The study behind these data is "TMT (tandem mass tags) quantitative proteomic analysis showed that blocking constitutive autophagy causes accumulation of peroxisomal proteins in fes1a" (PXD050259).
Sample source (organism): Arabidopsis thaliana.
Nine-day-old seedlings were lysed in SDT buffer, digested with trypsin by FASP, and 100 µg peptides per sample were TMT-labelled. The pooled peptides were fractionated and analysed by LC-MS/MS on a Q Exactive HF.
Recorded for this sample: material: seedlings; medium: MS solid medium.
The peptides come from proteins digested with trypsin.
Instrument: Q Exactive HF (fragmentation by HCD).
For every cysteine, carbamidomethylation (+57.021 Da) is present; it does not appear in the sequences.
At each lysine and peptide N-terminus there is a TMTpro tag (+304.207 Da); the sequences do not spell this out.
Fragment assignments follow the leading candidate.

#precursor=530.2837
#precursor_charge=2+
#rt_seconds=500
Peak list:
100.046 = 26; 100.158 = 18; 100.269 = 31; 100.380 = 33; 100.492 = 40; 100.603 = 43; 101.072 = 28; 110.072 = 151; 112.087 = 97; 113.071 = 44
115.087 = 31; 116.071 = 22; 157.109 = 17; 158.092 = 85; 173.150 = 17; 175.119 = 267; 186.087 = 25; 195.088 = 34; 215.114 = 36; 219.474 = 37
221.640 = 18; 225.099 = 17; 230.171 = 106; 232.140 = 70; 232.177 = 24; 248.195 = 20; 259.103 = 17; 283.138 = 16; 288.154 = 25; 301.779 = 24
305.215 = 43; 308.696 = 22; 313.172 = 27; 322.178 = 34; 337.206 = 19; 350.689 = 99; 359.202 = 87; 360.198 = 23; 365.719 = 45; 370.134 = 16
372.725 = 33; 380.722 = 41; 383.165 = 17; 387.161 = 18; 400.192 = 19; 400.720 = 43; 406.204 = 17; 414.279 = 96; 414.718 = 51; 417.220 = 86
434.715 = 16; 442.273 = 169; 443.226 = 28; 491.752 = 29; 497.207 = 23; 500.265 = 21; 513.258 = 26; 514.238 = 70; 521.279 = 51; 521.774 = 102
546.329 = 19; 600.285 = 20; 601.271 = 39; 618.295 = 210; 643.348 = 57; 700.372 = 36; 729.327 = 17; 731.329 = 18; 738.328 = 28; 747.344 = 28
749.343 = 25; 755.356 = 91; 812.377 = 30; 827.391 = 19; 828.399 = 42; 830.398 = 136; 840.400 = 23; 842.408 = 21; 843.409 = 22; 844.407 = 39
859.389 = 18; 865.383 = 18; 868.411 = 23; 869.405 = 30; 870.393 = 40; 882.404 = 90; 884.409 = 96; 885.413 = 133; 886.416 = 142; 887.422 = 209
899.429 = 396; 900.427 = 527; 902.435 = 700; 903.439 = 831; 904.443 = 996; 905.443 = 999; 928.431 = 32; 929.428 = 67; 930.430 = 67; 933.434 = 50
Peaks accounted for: y1 +R 175.12; y2 +G 232.14; y3 +Q 360.20; y4 +G 417.22; y6 +SN 618.30; b1 +H 442.27; b3 +SN 643.35; b4 +G 700.37; b4(2+) 350.69; b5(2+) +Q 414.72; b6(2+) +G 443.23; y1-H2O 157.11; y1-NH3 158.09; y2-NH3 215.11; y4-NH3 400.19; y5-NH3 514.24; y6-H2O 600.29; y6-NH3 601.27; b5-NH3(2+) 406.20; b6-NH3(2+) 434.72; a1 414.28; parent-H2O(2+) 521.28; parent-NH3(2+) 521.77; immonium Q 101.07; immonium H 110.07; immonium R-NH3 112.09; intact tag 305.22
Putative peptide: HSNGQGR [strong]
PTMs: only the fixed ones | Error: -1.3 ppm | Share of listed intensity explained: 22% | Cleavages seen: 5 of 6 | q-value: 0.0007 | Order not shown by the fragments: S2-N3